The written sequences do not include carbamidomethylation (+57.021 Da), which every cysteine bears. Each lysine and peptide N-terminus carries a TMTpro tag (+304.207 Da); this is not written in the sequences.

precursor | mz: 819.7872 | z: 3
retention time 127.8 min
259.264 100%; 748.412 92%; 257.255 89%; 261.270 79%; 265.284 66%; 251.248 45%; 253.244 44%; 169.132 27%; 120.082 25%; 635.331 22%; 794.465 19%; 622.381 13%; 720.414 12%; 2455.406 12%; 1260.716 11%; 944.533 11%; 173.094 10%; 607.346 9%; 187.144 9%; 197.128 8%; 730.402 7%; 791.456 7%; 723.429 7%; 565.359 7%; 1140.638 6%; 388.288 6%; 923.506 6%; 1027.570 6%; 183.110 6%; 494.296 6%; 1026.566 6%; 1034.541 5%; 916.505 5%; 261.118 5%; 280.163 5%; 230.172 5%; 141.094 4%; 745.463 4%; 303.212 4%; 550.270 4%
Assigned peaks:
  120.082 F immonium
  565.359 y2
  622.381 y3
  635.331 b4
  720.414 a5
  723.429 y4
  730.402 b5-H2O
  748.412 b5
  794.465 y5
  923.506 y6
  944.533 b7
  1027.570 b8-H2O
  1034.541 y7-NH3
Leading candidate: EGGSIPVTLTFQEATGKN
Estimated probability: 90%
Chemical formula: C96[13C]14H179N23[15N]4O35
Monoisotopic mass: 2456.3408 Da
Error: -0.4 ppm
Share of listed intensity explained: 28%
Bond coverage: 8 of 17
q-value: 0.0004
From protein: Cytosolic non-specific dipeptidase (Cndp2, G3I692)
Position in protein: 414-431
Cleavage: one end was not made by the enzyme
Order not fixed by the main ion series: E1-S4, P6-V7, T8-Q12, K17-N18

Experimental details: Derived from Cricetulus griseus. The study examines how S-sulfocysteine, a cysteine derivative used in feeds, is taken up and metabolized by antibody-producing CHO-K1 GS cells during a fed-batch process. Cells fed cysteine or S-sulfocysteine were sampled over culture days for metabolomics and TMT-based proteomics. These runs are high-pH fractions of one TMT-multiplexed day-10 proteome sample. Conditions of this sample: run type: fraction series; strain: CHO-K1 GS; material: cells; extract: tryptic peptides, high pH reversed-phase fraction; fraction: fraction 3. The peptides result from digestion with trypsin. Instrument | timsTOF Pro.